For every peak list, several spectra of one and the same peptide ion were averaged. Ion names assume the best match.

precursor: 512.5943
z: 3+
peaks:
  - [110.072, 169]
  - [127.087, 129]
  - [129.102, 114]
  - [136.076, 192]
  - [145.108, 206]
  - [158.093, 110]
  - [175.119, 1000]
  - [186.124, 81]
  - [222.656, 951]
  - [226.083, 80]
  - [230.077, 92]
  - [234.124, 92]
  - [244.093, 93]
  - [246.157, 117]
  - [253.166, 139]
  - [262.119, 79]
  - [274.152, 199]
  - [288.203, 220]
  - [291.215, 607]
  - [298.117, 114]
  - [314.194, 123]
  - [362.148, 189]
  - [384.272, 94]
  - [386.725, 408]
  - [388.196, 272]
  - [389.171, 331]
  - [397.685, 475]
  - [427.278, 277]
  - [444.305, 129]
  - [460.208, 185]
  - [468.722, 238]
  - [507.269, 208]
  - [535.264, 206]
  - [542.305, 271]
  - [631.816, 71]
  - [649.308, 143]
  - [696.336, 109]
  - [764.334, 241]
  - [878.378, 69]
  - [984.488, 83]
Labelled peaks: 145.108 -> tag ion; 158.093 -> y1-NH3; 175.119 -> y1; 222.656 -> y3++; 230.077 -> internal-ND; 234.124 -> internal-NF-CO; 246.157 -> a1; 262.119 -> internal-NF; 274.152 -> b1; 314.194 -> y2-NH3; 386.725 -> y6++; 388.196 -> b2; 427.278 -> y3-NH3; 444.305 -> y3; 507.269 -> a3; 535.264 -> b3; 542.305 -> y4-NH3; 631.816 -> y10++; 649.308 -> b4; 764.334 -> b5; 878.378 -> b6; 984.488 -> y8-NH3
Best candidate: (itraq4)-ENFNDNVDLRR
Conf.: 0.99
Lower-ranked matches: -
Elemental formula: C61[13C]3H102N21[15N]O22
Monoisotopic mass: 1534.7610 Da

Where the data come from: The sample comes from Plasmodium falciparum. Fragmented using HCD.